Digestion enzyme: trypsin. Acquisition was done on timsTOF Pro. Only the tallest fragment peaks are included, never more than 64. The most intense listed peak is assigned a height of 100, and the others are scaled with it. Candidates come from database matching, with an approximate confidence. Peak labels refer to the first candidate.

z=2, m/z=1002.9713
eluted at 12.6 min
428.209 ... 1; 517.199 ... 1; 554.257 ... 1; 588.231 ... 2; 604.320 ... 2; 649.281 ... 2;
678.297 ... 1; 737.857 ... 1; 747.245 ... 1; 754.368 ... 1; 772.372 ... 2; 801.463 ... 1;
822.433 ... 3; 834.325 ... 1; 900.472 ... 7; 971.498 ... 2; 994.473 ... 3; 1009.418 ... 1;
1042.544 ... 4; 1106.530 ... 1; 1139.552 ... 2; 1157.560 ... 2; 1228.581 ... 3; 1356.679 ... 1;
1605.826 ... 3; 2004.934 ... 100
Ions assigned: 604.320 -> y5; 900.472 -> y8; 971.498 -> y9; 1042.544 -> y10; 1157.560 -> y11; 1356.679 -> y14; 649.281 -> b6; 1139.552 -> y11-H2O; 994.473 -> precursor-NH3²⁺; 2004.934 -> precursor
Best match: IFDSADGAADAAPAQAEEKK
Certainty: probable
Chemical formula: C85H133N23O33; Theoretical neutral mass: 2003.9436 Da; Intensity explained: 83%; Cleavages seen: 6 of 19; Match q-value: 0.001; Peptide ends: one end was not made by the enzyme